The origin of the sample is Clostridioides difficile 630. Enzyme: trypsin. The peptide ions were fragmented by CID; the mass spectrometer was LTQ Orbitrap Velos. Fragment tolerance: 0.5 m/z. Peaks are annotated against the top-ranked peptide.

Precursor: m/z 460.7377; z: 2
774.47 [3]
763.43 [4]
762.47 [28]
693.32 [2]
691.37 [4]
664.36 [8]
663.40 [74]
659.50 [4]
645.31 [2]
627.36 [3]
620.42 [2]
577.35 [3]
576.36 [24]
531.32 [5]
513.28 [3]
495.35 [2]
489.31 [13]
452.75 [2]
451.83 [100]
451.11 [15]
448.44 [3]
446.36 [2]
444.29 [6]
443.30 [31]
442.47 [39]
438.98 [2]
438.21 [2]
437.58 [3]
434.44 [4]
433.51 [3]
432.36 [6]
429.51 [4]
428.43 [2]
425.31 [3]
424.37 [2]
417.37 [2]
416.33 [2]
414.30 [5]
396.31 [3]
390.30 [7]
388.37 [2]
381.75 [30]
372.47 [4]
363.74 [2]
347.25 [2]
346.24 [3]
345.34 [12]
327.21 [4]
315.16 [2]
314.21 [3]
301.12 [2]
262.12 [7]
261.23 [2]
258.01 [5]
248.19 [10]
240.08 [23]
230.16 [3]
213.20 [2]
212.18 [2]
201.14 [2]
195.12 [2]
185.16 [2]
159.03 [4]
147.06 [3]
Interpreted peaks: y1 (147.06), b2 (159.03), a3 (230.16), b3-18 (240.08), y2 (262.12), b4-18 (327.21), b4 (345.34), y7(2+) (381.75), y3 (390.30), b5-18 (414.30), parent-18(2+) (451.83), y4 (489.31), b6-18 (513.28), b6 (531.32), y5 (576.36), y5 13C (577.35), b7 (659.50), y6 (663.40), y6 13C (664.36), y7 (762.47), y7 13C (763.43), b8 (774.47)
Best hit: GTVSSVQDK [almost certain, 99%]
Mods: none; Formula: C37H65N11O16; Calculated mass: 919.4611 Da; Precursor error: -0.2 ppm; Share of listed intensity explained: 65%; Bond coverage: 7 of 8; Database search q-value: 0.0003; Neutral mass: 919.461 Da; Residues whose order the peaks leave open: G1-T2